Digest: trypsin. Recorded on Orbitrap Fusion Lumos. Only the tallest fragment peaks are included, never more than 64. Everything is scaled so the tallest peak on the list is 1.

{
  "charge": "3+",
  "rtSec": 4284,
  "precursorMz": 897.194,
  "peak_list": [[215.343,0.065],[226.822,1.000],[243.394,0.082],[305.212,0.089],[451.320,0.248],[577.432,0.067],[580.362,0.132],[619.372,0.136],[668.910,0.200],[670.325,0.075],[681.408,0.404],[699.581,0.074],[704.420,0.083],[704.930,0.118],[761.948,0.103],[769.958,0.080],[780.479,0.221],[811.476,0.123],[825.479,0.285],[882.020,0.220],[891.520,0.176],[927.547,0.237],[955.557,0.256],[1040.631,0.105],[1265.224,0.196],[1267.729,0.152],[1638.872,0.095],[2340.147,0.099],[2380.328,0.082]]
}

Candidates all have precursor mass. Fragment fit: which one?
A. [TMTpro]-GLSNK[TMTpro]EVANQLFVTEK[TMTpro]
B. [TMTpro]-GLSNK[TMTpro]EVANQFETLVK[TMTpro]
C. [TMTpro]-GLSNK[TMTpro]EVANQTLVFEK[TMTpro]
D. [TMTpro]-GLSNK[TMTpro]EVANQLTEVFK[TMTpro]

A
Matches among the b and y ions: 12 for A, 6 for B, 7 for C and 8 for D.

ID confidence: 99%
Peak annotations: cleaved tag at 305.212; y(1) at 451.320; y(2) at 580.362; b(6)(2+) at 619.372; b(7)(2+) at 668.910; y(3) at 681.408; b(8)(2+) at 704.420; y(4) at 780.479; b(10)(2+) at 825.479; b(11)(2+) at 882.020; p-17(3+) at 891.520; y(5) at 927.547; b(12)(2+) at 955.557; y(6) at 1040.631